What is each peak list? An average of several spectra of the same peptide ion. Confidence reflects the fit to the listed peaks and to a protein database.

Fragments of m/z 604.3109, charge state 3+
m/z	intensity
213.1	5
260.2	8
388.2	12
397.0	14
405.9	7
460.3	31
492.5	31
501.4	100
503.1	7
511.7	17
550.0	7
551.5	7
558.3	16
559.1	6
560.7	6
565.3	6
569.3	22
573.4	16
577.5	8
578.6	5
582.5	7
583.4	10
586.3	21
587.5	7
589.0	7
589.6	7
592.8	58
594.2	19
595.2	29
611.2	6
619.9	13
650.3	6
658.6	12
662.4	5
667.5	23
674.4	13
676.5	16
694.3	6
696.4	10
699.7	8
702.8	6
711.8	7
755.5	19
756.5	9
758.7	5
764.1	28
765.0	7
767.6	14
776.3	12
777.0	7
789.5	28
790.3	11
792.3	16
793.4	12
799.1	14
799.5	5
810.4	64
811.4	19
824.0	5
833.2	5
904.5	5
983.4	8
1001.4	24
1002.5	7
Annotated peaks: [(260.2, "y2"), (460.3, "y4"), (573.4, "y5"), (674.4, "y6"), (789.5, "y7"), (904.5, "y8"), (1001.4, "y9"), (501.4, "y9++"), (558.3, "y10++"), (658.6, "y12++"), (799.1, "y15++"), (595.2, "b6"), (696.4, "b7"), (810.4, "b8"), (405.9, "b8++"), (511.7, "b10++"), (569.3, "b11++"), (619.9, "b12++"), (676.5, "b13++"), (711.8, "b14++"), (776.3, "b15++"), (667.5, "b13-H2O++"), (702.8, "b14-H2O++"), (767.6, "b15-H2O++"), (824.0, "b16-H2O++"), (811.4, "b8 M+1"), (1002.5, "y9 M+1")]
Proposed peptides:
1. TIGHSVTNPDDTIAELK: confident, 99%
Modified residues: none
Chemical formula: C77H127N21O29
Matched intensity: 57%
Backbone bonds with an ion: 12 of 16
Source protein: Phosphomannomutase (pmm1, Q9UTJ2)
Location: 236-252
Order not fixed by the main ion series: T1-I2, G3-S5, L16-K17

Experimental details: Derived from Schizosaccharomyces pombe. Fragmentation used: CID. Low-resolution MS/MS; allow 0.5 m/z on fragment masses.